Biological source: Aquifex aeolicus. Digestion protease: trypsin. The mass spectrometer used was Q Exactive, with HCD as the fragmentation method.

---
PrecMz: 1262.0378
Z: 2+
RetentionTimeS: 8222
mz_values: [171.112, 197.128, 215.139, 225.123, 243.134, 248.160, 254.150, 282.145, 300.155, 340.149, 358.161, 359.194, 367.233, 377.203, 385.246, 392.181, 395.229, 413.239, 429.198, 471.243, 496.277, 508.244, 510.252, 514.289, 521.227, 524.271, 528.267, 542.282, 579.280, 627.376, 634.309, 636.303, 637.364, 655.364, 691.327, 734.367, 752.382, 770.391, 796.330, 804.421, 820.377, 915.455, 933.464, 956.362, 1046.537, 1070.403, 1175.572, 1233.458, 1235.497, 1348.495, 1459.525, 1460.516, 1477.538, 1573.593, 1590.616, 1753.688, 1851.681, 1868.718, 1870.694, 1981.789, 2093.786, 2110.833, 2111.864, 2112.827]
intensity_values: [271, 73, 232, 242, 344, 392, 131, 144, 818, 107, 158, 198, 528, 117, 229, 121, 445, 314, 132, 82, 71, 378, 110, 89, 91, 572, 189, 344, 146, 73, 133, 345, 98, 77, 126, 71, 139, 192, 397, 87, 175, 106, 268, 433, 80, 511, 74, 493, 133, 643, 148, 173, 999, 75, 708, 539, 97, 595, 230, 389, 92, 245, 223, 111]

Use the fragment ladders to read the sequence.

For the precursor at m/z 1262.0378 in charge state 2+, the neutral mass is 2522.061 Da.

y series from the C-terminal end, starting value H2O + H+ (19.018):
y2 248.160: +229.142 = perhaps K + T (order unknown)
y3 377.203: +129.043 = E
y4 508.244: +131.041 = M
y5 579.280: +71.036 = A
y6 636.303: +57.023 = G
y7 796.330: +160.027 = C(+57.02)
y8 956.362: +160.032 = C(+57.02)
y9 1070.403: +114.041 = N
y10 1233.458: +163.055 = Y
y11 1348.495: +115.037 = D
y12 1477.538: +129.043 = E
y13 1590.616: +113.078 = L/I
y14 1753.688: +163.072 = Y
y15 1868.718: +115.030 = D
y16 1981.789: +113.071 = L/I
y17 2110.833: +129.044 = E
From the end of the y ladder to the whole peptide (MH+): 412.24 = a gap (residues unknown)

b fragments, read from the N-terminus, starting with one proton (1.007):
b2 243.134: +242.127 = perhaps E + L/I, or K + N (order unknown)
b3 300.155: +57.021 = G
b4 413.239: +113.084 = L/I
b5 542.282: +129.043 = E
b6 655.364: +113.082 = L/I
b7 770.391: +115.027 = D
b8 933.464: +163.073 = Y
b9 1046.537: +113.073 = L/I
b10 1175.572: +129.035 = E

Putting the steps together: [gap 242.127]GLELDYLEDYNC(+57.02)C(+57.02)GAME[gap 229.142]. This is not a full sequence. L is written for L/I.

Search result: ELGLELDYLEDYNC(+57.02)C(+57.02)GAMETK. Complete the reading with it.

- EL: calculated 242.127, observed 242.127
- TK: calculated 229.143, observed 229.142
Whole peptide: calculated 2522.065 Da, measured 2522.061.

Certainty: very high, 99%
Fragment matches: y12 1477.538; b3 300.155; y13 1590.616; y11 1348.495; y15 1868.718; b5-H2O 524.271; y14 1753.688; y9 1070.403; y10 1233.458; b4-H2O 395.229; y8 956.362; y7 796.330; y2 248.160; y16 1981.789; y4 508.244; y6 636.303; b2 243.134; b5 542.282; b4 413.239; LG internal 171.112; b8 933.464; y17 2110.833; b2-H2O 225.123; a2 215.139; a4 385.246; y3-H2O 359.194; b7 770.391; y12-NH3 1460.516; ELD internal 358.161; y12-H2O 1459.525; y5 579.280; b3-H2O 282.145; b7-H2O 752.382; LDY internal 392.181; y3 377.203; ELD-H2O internal 340.149; b8-H2O 915.455; b6-H2O 637.364; y15-NH3 1851.681; y17-NH3 2093.786; ELDY internal 521.227; a5 514.289; LELD internal 471.243; b9 1046.537; b6 655.364; y13-NH3 1573.593; b10 1175.572